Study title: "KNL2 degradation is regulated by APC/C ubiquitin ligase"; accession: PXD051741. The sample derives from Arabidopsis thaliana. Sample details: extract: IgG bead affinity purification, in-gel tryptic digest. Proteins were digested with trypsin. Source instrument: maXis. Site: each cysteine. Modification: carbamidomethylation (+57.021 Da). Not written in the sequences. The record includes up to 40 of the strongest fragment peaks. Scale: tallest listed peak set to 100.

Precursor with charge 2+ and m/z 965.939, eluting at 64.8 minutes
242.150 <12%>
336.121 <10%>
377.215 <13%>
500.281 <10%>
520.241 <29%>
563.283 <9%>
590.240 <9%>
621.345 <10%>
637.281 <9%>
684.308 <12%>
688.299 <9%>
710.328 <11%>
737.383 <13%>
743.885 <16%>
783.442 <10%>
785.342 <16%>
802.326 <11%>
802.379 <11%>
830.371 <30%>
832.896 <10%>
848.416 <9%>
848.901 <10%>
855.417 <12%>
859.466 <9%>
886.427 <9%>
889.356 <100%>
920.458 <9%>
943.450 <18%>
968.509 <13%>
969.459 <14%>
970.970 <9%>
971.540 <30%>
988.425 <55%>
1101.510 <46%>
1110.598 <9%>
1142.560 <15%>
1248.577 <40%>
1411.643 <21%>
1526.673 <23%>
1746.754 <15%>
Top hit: ALGYDYFLVSDDDYFK 0.99
Mods: none
Bond coverage: 9 of 15
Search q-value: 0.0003
Neutral mass: 1929.863 Da
Stretches of unproven order: A1-L2, D11-K16
Peak annotations: 889.36 (y7), 988.43 (y8), 1101.51 (y9), 1248.58 (y10), 830.37 (b7), 520.24 (b5), 1526.67 (y12), 1411.64 (y11), 943.45 (b8), 1746.75 (y14), 242.15 (b3), 802.38 (a7), 802.33 (y6), 336.12 (GYD internal)